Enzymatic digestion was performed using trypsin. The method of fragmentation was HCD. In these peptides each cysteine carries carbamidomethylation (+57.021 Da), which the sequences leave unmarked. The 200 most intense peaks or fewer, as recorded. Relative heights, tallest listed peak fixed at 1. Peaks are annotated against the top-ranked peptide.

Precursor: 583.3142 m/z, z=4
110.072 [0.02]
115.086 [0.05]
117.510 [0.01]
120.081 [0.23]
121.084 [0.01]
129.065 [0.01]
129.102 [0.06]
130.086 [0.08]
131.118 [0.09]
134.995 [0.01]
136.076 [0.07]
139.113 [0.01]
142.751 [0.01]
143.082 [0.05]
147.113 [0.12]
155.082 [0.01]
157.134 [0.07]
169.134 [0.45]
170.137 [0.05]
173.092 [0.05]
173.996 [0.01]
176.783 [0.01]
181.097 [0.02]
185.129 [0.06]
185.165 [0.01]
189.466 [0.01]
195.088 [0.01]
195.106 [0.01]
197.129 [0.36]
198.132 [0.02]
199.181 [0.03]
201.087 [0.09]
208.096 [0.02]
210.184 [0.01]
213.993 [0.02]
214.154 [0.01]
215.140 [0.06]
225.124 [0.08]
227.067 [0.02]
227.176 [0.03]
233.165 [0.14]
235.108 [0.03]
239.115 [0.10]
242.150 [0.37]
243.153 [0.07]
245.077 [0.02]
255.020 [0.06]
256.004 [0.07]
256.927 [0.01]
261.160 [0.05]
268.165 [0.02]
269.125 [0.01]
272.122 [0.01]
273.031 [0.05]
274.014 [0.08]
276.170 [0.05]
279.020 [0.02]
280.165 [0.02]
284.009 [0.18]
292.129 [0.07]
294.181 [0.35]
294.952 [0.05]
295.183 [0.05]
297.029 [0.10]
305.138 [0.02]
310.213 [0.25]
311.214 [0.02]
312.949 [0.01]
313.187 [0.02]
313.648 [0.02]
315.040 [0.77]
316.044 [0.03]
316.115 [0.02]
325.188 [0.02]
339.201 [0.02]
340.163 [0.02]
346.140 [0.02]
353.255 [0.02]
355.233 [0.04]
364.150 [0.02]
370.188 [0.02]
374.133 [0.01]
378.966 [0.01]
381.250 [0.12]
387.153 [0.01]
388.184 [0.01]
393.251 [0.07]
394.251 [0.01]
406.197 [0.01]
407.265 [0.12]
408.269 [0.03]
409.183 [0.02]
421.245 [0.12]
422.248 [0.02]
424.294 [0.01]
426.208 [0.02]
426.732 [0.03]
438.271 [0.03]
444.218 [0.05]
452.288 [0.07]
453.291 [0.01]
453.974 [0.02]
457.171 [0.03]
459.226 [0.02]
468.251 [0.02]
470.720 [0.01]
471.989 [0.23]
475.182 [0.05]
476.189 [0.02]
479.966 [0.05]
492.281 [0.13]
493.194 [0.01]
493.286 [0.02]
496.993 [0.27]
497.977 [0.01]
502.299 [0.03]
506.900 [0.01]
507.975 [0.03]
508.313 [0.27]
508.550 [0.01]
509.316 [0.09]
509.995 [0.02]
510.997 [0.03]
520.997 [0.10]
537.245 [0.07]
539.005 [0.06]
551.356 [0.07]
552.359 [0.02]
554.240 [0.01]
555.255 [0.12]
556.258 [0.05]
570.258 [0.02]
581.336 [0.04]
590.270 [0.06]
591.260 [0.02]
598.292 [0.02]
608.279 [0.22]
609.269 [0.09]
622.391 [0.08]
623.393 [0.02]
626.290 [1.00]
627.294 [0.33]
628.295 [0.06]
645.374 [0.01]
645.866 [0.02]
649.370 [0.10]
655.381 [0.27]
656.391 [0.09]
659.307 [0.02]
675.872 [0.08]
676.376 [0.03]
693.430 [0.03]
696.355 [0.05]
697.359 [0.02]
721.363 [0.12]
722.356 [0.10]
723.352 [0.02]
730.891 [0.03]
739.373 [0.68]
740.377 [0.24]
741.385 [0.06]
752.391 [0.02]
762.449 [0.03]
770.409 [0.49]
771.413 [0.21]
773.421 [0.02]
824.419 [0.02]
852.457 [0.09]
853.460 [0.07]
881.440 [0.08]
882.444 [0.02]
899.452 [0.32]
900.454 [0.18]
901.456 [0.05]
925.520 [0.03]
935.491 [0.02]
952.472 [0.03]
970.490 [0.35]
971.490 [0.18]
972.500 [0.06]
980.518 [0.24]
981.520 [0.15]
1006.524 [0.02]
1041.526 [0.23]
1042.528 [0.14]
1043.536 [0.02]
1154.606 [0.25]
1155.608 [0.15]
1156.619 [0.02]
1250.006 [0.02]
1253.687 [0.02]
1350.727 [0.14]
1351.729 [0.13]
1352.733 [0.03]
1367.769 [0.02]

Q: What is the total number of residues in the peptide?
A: The peptide is 21 residues long.

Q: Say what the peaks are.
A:
147.113 y1
294.181 y2
407.265 y3
508.313 y4
655.381 y5
770.409 y6
899.452 y7
970.490 y8
1041.526 y9
1154.606 y10
1253.687 y11
1350.727 y12
675.872 y12 2+
239.115 b2
340.163 b3
555.255 b5
626.290 b6
313.648 b6 2+
739.373 b7
370.188 b7 2+
852.457 b8
426.732 b8 2+
980.518 b9
129.102 y1-H2O
130.086 y1-NH3
276.170 y2-H2O
881.440 y7-H2O
952.472 y8-H2O
730.891 y13-H2O 2+
409.183 b4-H2O
537.245 b5-H2O
269.125 b5-H2O 2+
608.279 b6-H2O
609.269 b6-NH3
305.138 b6-NH3 2+
721.363 b7-H2O
598.292 a6
115.086 AA-CO internal
143.082 AA internal
157.134 AI-CO internal
169.134 PV-CO internal
173.092 AE-CO internal
185.129 AI internal
197.129 PV internal
199.181 IL-CO internal
201.087 AE internal
214.154 LQ-CO internal
215.140 TI internal
227.067 ED-H2O internal
227.176 IL internal
233.165 IF-CO internal
242.150 LQ internal
245.077 ED internal
261.160 IF internal
272.122 AAE internal
310.213 PVL internal
313.187 QAI internal
316.115 AED internal
325.188 QPV internal
339.201 LQP internal
346.140 DFT-H2O internal
355.233 ILQ internal
364.150 DFT internal
381.250 PVLA internal
387.153 AAED internal
388.184 TSQA internal
438.271 LQPV internal
452.288 ILQP internal
493.194 EDFT internal
110.072 Imm-H
120.081 Imm-F
121.084 Imm-F iso1
170.137 PV-CO internal iso1
198.132 PV internal iso1
243.153 LQ internal iso1
295.183 y2 iso1
311.214 PVL internal iso1
408.269 y3 iso1
453.291 ILQP internal iso1
509.316 y4 iso1
556.258 b5 iso1
627.294 b6 iso1
628.295 b6 iso2
676.376 y12 2+ iso1
740.377 b7 iso1
741.385 b7 iso2
771.413 y6 iso1
853.460 b8 iso1
882.444 y7-H2O iso1
900.454 y7 iso1
901.456 y7 iso2
971.490 y8 iso1
972.500 y8 iso2
981.520 b9 iso1
1042.528 y9 iso1
1043.536 y9 iso2
1155.608 y10 iso1
1156.619 y10 iso2
1351.729 y12 iso1
1352.733 y12 iso2

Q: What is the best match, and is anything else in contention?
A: THTSQAILQPVLAAEDFTIFK [firm, 99%]

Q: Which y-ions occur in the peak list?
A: y1, y2, y3, y4, y5, y6, y7, y8, y9, y10, y11 and y12.

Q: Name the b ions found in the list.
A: b2, b3, b5, b6, b7, b8 and b9.